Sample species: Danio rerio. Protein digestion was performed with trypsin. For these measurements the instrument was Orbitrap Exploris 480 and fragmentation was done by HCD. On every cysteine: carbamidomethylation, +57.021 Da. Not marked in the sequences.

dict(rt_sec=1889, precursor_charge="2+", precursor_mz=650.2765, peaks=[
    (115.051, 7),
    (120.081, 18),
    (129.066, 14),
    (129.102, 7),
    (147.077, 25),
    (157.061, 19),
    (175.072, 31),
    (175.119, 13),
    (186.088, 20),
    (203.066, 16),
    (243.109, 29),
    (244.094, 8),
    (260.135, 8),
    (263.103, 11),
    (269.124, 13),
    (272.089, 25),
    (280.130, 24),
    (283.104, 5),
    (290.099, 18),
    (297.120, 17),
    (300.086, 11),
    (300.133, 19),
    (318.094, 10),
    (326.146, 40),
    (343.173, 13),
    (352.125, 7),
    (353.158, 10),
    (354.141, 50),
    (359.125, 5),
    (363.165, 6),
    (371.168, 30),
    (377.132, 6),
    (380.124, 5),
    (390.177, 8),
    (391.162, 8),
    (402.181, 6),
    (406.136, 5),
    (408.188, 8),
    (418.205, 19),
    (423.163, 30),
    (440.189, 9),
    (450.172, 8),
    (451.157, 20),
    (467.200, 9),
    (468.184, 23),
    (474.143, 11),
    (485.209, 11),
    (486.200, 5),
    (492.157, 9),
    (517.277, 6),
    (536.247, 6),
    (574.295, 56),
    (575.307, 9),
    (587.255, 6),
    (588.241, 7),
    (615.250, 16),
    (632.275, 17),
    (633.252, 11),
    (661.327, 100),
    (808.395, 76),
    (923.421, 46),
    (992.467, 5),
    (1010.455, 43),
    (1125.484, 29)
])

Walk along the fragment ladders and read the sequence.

Neutral mass 1298.538 Da (precursor m/z 650.2765, 2+).

y series (read from the C-terminus; start 19.018, water plus a proton):
y1 175.119: +156.101 = R
y3 418.205: +243.086 = perhaps D + Q, or E + N, or G + W (order unknown)
y4 517.277: +99.072 = V
y5 574.295: +57.018 = G
y6 661.327: +87.032 = S
y7 808.395: +147.068 = F
y8 923.421: +115.026 = D
y9 1010.455: +87.034 = S
y10 1125.484: +115.029 = D
From: last y ion; to: whole peptide (MH+); difference: 174.06 = maybe S + S

b ladder, read from the N-terminal end, beginning with a proton (1.007):
b2 175.072: +174.065 = maybe S + S
b3 290.099: +115.027 = D
b4 377.132: +87.033 = S
b5 492.157: +115.025 = D

That gives <gap 174.065>DSDFSGV<gap 243.086>R; these steps do not settle the rest.

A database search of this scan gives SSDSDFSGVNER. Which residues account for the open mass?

174.065 = SS (calculated 174.064)
243.086 = NE (calculated 243.086)
Its calculated mass is 1298.537 Da, and the precursor gives 1298.538.

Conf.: almost certain, 99%
Labelled peaks: 120.081 F immonium, 147.077 a2+, 157.061 b2-H2O+, 175.072 b2+, 175.119 y1+, 203.066 internal SD, 244.094 internal NE, 263.103 internal DF, 272.089 b3-H2O+, 290.099 b3+, 300.086 internal DSD-H2O, 318.094 internal DSD, 377.132 b4+, 418.205 y3+, 474.143 b5-H2O+, 492.157 b5+, 517.277 y4+, 574.295 y5+, 661.327 y6+, 808.395 y7+, 923.421 y8+, 1010.455 y9+, 1125.484 y10+